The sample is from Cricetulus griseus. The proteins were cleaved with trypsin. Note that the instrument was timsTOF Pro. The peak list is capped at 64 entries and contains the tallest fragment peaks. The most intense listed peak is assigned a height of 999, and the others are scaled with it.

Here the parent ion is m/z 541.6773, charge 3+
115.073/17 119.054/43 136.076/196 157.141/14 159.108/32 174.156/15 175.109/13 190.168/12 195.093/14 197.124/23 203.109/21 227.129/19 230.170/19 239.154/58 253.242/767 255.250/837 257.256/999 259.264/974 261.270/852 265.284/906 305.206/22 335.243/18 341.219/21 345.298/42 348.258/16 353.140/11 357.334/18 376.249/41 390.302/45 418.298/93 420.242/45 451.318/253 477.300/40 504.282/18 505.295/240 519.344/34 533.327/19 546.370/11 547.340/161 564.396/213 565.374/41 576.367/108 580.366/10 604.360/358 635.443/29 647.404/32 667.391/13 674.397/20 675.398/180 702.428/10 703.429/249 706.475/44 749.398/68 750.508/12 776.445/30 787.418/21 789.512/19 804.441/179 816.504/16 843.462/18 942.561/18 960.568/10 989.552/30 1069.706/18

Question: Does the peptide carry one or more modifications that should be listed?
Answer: Modified: yes (a TMTpro tag on the N-terminus and a TMTpro tag on K10).

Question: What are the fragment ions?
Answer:
a1+ 348.258
b1+ 376.249
y1+ 451.318
a2+ 477.300
b2+ 505.295
y2+ 564.396
a3+ 576.367
b3+ 604.360
b4+ 703.429
y4+ 750.508
y5-H2O+ 789.512
b5+ 816.504
b7-H2O+ 942.561
b7+ 960.568

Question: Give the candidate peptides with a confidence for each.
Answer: (tmtpro)-AEVVLGSVIK(tmtpro)
Posterior probability: 0.90